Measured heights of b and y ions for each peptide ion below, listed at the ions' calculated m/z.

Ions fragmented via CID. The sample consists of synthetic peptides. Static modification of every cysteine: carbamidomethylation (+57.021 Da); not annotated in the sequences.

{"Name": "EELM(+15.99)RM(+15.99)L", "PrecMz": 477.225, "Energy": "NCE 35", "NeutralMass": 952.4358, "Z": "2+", "ions": [
  {"peak_mz": 259.092, "int": 8, "ann": "b2"},
  {"peak_mz": 279.137, "int": 8, "ann": "y2"},
  {"peak_mz": 348.183, "int": 59, "ann": "y5²⁺"},
  {"peak_mz": 372.177, "int": 2, "ann": "b3"},
  {"peak_mz": 411.678, "int": 14, "ann": "b6²⁺"},
  {"peak_mz": 412.704, "int": 7, "ann": "y6²⁺"},
  {"peak_mz": 435.238, "int": 100, "ann": "y3"},
  {"peak_mz": 519.212, "int": 3, "ann": "b4"},
  {"peak_mz": 582.274, "int": 42, "ann": "y4"},
  {"peak_mz": 675.313, "int": 3, "ann": "b5"},
  {"peak_mz": 695.358, "int": 20, "ann": "y5"},
  {"peak_mz": 822.348, "int": 3, "ann": "b6"}
]}

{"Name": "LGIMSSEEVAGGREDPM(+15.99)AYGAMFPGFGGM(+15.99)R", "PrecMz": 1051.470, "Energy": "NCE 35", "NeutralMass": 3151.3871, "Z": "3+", "ions": [
  {"peak_mz": 369.174, "int": 3, "ann": "y7²⁺"},
  {"peak_mz": 415.237, "int": 2, "ann": "b4"},
  {"peak_mz": 436.197, "int": 5, "ann": "y4"},
  {"peak_mz": 442.708, "int": 5, "ann": "y8²⁺"},
  {"peak_mz": 502.269, "int": 2, "ann": "b5"},
  {"peak_mz": 508.228, "int": 4, "ann": "y9²⁺"},
  {"peak_mz": 572.257, "int": 1, "ann": "y11²⁺"},
  {"peak_mz": 583.266, "int": 3, "ann": "y5"},
  {"peak_mz": 589.301, "int": 2, "ann": "b6"},
  {"peak_mz": 640.287, "int": 7, "ann": "y6"},
  {"peak_mz": 644.322, "int": 2, "ann": "b13²⁺"},
  {"peak_mz": 653.789, "int": 3, "ann": "y12²⁺"},
  {"peak_mz": 689.308, "int": 5, "ann": "y13²⁺"},
  {"peak_mz": 708.843, "int": 6, "ann": "b14²⁺"},
  {"peak_mz": 718.344, "int": 7, "ann": "b7"},
  {"peak_mz": 737.340, "int": 100, "ann": "y7"},
  {"peak_mz": 762.825, "int": 6, "ann": "y14²⁺"},
  {"peak_mz": 766.357, "int": 11, "ann": "b15²⁺"},
  {"peak_mz": 811.352, "int": 63, "ann": "y15²⁺"},
  {"peak_mz": 814.883, "int": 3, "ann": "b16²⁺"},
  {"peak_mz": 847.387, "int": 9, "ann": "b8"},
  {"peak_mz": 868.865, "int": 13, "ann": "y16²⁺"},
  {"peak_mz": 884.408, "int": 58, "ann": "y8"},
  {"peak_mz": 888.401, "int": 8, "ann": "b17²⁺"},
  {"peak_mz": 923.919, "int": 13, "ann": "b18²⁺"},
  {"peak_mz": 933.386, "int": 12, "ann": "y17²⁺"},
  {"peak_mz": 946.455, "int": 24, "ann": "b9"},
  {"peak_mz": 1005.451, "int": 41, "ann": "b19²⁺"},
  {"peak_mz": 1011.437, "int": 17, "ann": "y18²⁺"},
  {"peak_mz": 1015.449, "int": 38, "ann": "y9"},
  {"peak_mz": 1017.492, "int": 37, "ann": "b10"},
  {"peak_mz": 1033.962, "int": 45, "ann": "b20²⁺"},
  {"peak_mz": 1039.948, "int": 41, "ann": "y19²⁺"},
  {"peak_mz": 1068.458, "int": 38, "ann": "y20²⁺"},
  {"peak_mz": 1069.480, "int": 48, "ann": "b21²⁺"},
  {"peak_mz": 1074.514, "int": 5, "ann": "b11"},
  {"peak_mz": 1086.486, "int": 13, "ann": "y10"},
  {"peak_mz": 1103.977, "int": 21, "ann": "y21²⁺"},
  {"peak_mz": 1131.535, "int": 5, "ann": "b12"},
  {"peak_mz": 1135.000, "int": 26, "ann": "b22²⁺"},
  {"peak_mz": 1143.507, "int": 50, "ann": "y11"},
  {"peak_mz": 1153.511, "int": 15, "ann": "y22²⁺"},
  {"peak_mz": 1208.535, "int": 82, "ann": "b23²⁺"},
  {"peak_mz": 1218.032, "int": 27, "ann": "y23²⁺"},
  {"peak_mz": 1282.554, "int": 14, "ann": "y24²⁺"},
  {"peak_mz": 1285.572, "int": 9, "ann": "b25²⁺"},
  {"peak_mz": 1287.636, "int": 11, "ann": "b13"},
  {"peak_mz": 1306.571, "int": 16, "ann": "y12"},
  {"peak_mz": 1326.070, "int": 14, "ann": "y25²⁺"},
  {"peak_mz": 1359.106, "int": 12, "ann": "b26²⁺"},
  {"peak_mz": 1369.586, "int": 6, "ann": "y26²⁺"},
  {"peak_mz": 1377.608, "int": 12, "ann": "y13"},
  {"peak_mz": 1387.617, "int": 8, "ann": "b27²⁺"},
  {"peak_mz": 1416.127, "int": 5, "ann": "b28²⁺"},
  {"peak_mz": 1416.679, "int": 5, "ann": "b14"},
  {"peak_mz": 1489.645, "int": 10, "ann": "b29²⁺"},
  {"peak_mz": 1491.648, "int": 3, "ann": "y28²⁺"},
  {"peak_mz": 1524.643, "int": 2, "ann": "y14"},
  {"peak_mz": 1531.706, "int": 31, "ann": "b15"},
  {"peak_mz": 1621.696, "int": 6, "ann": "y15"},
  {"peak_mz": 1628.758, "int": 1, "ann": "b16"},
  {"peak_mz": 1775.794, "int": 3, "ann": "b17"},
  {"peak_mz": 1846.831, "int": 1, "ann": "b18"}
]}

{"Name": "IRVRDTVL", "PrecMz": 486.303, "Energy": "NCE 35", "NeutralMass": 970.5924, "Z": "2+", "ions": [
  {"peak_mz": 231.170, "int": 8, "ann": "y2"},
  {"peak_mz": 263.185, "int": 5, "ann": "b4²⁺"},
  {"peak_mz": 270.192, "int": 3, "ann": "b2"},
  {"peak_mz": 320.698, "int": 100, "ann": "b5²⁺"},
  {"peak_mz": 369.261, "int": 3, "ann": "b3"},
  {"peak_mz": 371.222, "int": 12, "ann": "b6²⁺"},
  {"peak_mz": 420.756, "int": 77, "ann": "b7²⁺"},
  {"peak_mz": 429.761, "int": 80, "ann": "y7²⁺"},
  {"peak_mz": 603.346, "int": 3, "ann": "y5"},
  {"peak_mz": 640.389, "int": 2, "ann": "b5"},
  {"peak_mz": 702.414, "int": 7, "ann": "y6"},
  {"peak_mz": 741.437, "int": 12, "ann": "b6"},
  {"peak_mz": 840.505, "int": 2, "ann": "b7"},
  {"peak_mz": 858.516, "int": 1, "ann": "y7"}
]}

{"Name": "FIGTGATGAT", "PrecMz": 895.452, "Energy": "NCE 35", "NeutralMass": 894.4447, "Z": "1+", "ions": [
  {"peak_mz": 477.230, "int": 9, "ann": "y6"},
  {"peak_mz": 547.287, "int": 23, "ann": "b6"},
  {"peak_mz": 578.278, "int": 18, "ann": "y7"},
  {"peak_mz": 635.299, "int": 91, "ann": "y8"},
  {"peak_mz": 648.335, "int": 23, "ann": "b7"},
  {"peak_mz": 705.357, "int": 18, "ann": "b8"},
  {"peak_mz": 748.384, "int": 27, "ann": "y9"},
  {"peak_mz": 776.394, "int": 100, "ann": "b9"}
]}